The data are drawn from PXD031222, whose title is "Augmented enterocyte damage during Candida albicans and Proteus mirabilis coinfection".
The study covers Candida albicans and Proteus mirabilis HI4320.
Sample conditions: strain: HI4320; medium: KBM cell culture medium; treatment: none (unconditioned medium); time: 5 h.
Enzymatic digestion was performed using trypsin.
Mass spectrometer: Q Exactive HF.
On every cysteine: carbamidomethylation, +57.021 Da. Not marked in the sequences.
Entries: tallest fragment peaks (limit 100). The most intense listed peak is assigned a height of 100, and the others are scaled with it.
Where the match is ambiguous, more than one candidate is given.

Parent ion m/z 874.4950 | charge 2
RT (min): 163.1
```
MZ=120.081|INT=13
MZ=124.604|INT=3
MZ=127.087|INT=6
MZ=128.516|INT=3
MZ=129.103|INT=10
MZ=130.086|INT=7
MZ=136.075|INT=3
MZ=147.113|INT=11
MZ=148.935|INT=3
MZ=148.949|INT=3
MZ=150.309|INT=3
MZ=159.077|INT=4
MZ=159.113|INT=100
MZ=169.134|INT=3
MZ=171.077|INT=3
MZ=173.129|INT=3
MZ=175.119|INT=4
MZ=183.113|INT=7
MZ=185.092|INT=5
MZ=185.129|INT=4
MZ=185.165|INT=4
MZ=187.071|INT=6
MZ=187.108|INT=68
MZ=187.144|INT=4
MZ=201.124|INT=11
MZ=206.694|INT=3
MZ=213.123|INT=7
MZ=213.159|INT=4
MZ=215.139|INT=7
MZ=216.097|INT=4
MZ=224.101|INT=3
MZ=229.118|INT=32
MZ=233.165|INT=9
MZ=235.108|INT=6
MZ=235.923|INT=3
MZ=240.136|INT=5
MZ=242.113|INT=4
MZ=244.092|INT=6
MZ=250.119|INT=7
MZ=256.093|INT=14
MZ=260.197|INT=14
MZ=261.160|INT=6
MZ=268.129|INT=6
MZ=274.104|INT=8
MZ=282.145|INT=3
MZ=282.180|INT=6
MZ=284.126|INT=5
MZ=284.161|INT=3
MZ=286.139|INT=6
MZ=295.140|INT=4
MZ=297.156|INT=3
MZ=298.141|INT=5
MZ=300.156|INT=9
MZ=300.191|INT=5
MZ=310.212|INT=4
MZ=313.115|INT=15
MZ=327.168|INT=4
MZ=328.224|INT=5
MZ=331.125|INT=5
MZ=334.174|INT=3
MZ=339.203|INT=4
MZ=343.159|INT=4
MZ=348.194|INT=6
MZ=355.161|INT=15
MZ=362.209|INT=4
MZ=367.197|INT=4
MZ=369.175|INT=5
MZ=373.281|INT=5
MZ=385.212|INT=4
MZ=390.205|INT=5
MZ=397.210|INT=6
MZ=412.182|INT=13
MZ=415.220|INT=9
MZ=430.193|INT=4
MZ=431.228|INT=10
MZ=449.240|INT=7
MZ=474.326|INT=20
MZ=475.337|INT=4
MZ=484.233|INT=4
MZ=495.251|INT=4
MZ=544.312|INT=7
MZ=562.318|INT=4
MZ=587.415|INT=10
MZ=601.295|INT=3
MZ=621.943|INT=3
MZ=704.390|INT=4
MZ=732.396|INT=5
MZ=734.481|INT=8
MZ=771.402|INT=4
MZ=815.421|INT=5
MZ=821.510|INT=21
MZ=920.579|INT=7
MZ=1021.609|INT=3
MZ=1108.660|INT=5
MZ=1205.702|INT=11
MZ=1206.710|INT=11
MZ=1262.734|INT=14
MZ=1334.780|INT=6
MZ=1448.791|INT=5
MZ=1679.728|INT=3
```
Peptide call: SVIDAGPSTVSFLTLLK [near certain]
PTMs: none; Formula: C80H134N18O25; Monoisotopic mass: 1746.9768 Da; Precursor mass error: -0.7 ppm; Share of listed intensity explained: 68%; Backbone bonds with an ion: 14 of 16; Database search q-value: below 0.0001; Species: Proteus mirabilis; Neutral mass: 1746.975 Da
Identified fragments: 159.113 = a2+, 187.108 = b2+, 229.118 = internal ID, 821.510 = y7+, 474.326 = y4+, 260.197 = y2+, 1262.734 = y12+, 120.081 = immonium F, 1206.710 = y11+ isotope, 147.113 = y1+, 1205.702 = y11+, 201.124 = internal TV, 587.415 = y5+, 129.103 = y1-H2O+, 300.156 = internal IDA, 415.220 = b4+, 233.165 = internal FL-CO, 734.481 = y6+, 215.139 = internal LT, 920.579 = y8+, 449.240 = internal SFLT, 130.086 = y1-NH3+, 183.113 = internal TV-H2O, 187.071 = internal DA, 268.129 = internal PST-H2O, 348.194 = internal SFL, 235.108 = internal SF, 244.092 = internal DAG, 397.210 = b4-H2O+, 286.139 = internal PST, 261.160 = internal FL, 282.180 = b3-H2O+, 300.191 = b3+, 328.224 = internal LTL, 373.281 = y3+, 1448.791 = y14+, 1108.660 = y10+, 185.092 = internal PS, 159.077 = internal DA-CO, 242.113 = internal GPS, 310.212 = internal LTL-H2O, 185.165 = internal VI-CO, 362.209 = internal FLT, 187.144 = internal LT-CO, 213.159 = internal VI, 343.159 = internal GPST, 224.101 = internal GPS-H2O, 173.129 = internal TV-CO, 334.174 = internal VSF